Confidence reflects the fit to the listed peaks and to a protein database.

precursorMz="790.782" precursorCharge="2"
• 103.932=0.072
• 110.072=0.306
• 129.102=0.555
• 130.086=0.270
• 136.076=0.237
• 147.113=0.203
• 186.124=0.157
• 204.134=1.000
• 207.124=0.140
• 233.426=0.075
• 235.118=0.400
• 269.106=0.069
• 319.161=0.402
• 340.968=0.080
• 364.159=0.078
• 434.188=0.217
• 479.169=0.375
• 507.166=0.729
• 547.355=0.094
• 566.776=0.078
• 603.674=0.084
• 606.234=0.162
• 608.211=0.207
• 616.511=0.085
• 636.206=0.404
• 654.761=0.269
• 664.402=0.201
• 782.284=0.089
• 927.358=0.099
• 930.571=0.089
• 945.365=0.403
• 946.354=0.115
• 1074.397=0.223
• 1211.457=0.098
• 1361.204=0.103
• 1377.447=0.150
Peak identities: 110.072 (Imm-H), 129.102 (y1-H2O), 130.086 (y1-NH3), 136.076 (Imm-Y), 147.113 (y1), 186.124 (y2-H2O), 204.134 (y2), 207.124 (internal PH-CO), 235.118 (internal PH), 319.161 (y3), 364.159 (internal EPH), 434.188 (y4), 479.169 (a4), 507.166 (b4), 606.234 (y10²⁺), 608.211 (a5), 636.206 (b5), 654.761 (y11²⁺), 927.358 (y8-H2O), 945.365 (y8), 1074.397 (y9), 1211.457 (y10), 1377.447 (b11)
Putative IDs: {"C(pyrocam)EPHESTC(cam)YDDGK": "75%", "another sequence or form": "25%"}

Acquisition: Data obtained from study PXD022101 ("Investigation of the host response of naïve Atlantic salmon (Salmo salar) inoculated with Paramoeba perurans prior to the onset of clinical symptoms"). The sample analysed here came from Salmo salar. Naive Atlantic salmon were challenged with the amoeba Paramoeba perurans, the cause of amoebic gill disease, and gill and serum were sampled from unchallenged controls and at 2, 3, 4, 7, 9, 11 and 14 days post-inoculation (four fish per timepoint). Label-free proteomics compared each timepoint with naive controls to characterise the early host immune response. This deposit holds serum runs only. The sample: material: blood serum. Protease used: trypsin. Precursors were fragmented using HCD; instrument: Q Exactive.